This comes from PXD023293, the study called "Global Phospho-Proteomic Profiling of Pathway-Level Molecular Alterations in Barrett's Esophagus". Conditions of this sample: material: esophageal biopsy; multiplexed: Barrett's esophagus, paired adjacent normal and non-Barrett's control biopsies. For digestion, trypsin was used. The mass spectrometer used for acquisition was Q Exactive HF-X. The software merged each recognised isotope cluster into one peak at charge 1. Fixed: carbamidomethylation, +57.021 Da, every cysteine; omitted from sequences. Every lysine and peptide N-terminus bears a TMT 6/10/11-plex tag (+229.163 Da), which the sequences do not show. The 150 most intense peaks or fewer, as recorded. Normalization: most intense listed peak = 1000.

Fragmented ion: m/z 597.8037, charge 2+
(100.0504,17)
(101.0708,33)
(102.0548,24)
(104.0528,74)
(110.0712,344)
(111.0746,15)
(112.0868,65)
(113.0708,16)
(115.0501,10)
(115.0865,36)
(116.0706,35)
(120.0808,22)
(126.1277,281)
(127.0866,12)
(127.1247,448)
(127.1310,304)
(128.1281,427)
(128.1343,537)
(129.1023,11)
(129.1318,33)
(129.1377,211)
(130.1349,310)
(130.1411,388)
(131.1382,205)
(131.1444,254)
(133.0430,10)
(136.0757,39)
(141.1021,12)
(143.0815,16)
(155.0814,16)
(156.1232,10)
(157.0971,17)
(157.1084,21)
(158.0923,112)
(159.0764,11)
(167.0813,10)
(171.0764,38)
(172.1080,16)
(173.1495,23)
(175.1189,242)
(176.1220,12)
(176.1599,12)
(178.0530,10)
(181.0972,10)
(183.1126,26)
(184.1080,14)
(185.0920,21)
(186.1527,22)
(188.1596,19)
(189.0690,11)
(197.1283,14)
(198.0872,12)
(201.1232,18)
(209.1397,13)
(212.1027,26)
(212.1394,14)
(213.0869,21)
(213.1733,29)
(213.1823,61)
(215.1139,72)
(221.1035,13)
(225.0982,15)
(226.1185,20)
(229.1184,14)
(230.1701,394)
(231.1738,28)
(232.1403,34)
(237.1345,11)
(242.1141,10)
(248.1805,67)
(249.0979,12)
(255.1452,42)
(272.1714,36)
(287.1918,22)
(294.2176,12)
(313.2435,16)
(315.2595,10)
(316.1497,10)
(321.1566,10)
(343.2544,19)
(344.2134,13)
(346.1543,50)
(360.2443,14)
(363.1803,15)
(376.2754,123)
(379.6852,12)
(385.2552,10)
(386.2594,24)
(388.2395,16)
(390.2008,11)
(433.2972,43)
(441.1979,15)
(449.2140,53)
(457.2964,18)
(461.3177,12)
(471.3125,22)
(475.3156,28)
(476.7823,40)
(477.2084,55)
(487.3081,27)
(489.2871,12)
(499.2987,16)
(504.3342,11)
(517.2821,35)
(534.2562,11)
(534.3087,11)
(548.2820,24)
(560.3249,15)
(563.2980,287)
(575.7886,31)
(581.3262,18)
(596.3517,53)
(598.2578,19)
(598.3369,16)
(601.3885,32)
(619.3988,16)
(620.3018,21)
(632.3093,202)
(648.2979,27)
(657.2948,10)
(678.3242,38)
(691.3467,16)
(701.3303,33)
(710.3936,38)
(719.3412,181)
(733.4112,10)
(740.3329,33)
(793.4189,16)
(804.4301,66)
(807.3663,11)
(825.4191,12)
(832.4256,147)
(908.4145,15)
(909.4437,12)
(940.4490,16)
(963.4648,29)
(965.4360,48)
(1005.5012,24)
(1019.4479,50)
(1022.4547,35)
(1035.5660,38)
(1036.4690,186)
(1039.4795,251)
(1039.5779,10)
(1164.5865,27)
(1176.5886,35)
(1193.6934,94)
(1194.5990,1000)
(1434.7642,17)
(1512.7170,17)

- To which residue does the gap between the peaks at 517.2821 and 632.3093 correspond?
  Delta = 115.0272; match: aspartate (D) (residue mass 115.0269).

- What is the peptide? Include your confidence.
  GTEDSLMGR
Est. probability: 99%

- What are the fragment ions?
  y1 +R: 175.1189
y2 +G: 232.1403
y3 +M: 363.1803
y5 +SL: 563.2980
y6 +D: 678.3242
y7 +E: 807.3663
y8 +T: 908.4145
b1 +G: 287.1918
b2 +T: 388.2395
b3 +E: 517.2821
b4 +D: 632.3093
b5 +S: 719.3412
b6 +L: 832.4256
b7 +M: 963.4648
y1-18: 157.1084
y1-17: 158.0923
y2-17: 215.1139
y3-17: 346.1543
b5-18: 701.3303
a2: 360.2443
a3: 489.2871
a5: 691.3467
a6: 804.4301
precursor: 1194.5990
int. DSL: 316.1497
Imm-E: 102.0548
Imm-M: 104.0528
Imm-R-17: 112.0868
intact tag: 230.1701
reporter ion: 126.1277
reporter ion: 127.1247
reporter ion: 127.1310
reporter ion: 128.1281
reporter ion: 128.1343
reporter ion: 129.1318
reporter ion: 129.1377
reporter ion: 130.1349
reporter ion: 130.1411
reporter ion: 131.1382
reporter ion: 131.1444
y1+i: 176.1220
intact tag+i: 231.1738

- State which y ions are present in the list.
  y1, y2, y3, y5, y6, y7 and y8.

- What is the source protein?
  Rab11 family-interacting protein 1 (RAB11FIP1, Q6WKZ4), residues 666 to 674.